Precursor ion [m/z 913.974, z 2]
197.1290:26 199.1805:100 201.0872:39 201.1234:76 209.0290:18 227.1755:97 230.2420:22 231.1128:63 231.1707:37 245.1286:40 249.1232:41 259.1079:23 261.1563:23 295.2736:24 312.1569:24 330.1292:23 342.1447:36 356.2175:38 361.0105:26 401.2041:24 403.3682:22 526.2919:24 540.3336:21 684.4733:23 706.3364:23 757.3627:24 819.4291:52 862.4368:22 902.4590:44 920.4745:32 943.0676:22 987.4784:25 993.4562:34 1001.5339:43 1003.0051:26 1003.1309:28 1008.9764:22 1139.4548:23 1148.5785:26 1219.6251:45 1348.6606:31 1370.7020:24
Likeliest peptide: LIESTFQTVEAEFTVL
Reliability: 0.99
Alternative assignments: none close
Modifications: none
Formula: C84H131N17O28
Theoretical neutral mass: 1825.9349 Da
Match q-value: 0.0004
Source protein: Nucleoporin NUP159 (NUP159, P40477)
Species: Saccharomyces cerevisiae
Precursor neutral mass: 1825.933 Da
Specificity: one end was not made by the enzyme
Residues the ladder does not order: S4-Q7, V9-E10, F13-T14, V15-L16
Annotated peaks: 199.1805 a2 | 227.1755 b2 | 231.1707 y2 | 330.1292 int EAE | 356.2175 b3 | 401.2041 int TVEA | 526.2919 b5-H2O | 819.4291 b7 | 902.4590 b8-H2O | 920.4745 b8 | 1001.5339 b9-H2O | 1148.5785 b10 | 1219.6251 b11 | 1348.6606 b12

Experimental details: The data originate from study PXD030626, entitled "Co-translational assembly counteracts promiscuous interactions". The sample analysed here came from Saccharomyces cerevisiae. Conditions of this sample: material: affinity pull-down eluate. Proteolysis was carried out with trypsin. Data were collected on Orbitrap Fusion Lumos. The software merged each recognised isotope cluster into one peak at charge 1.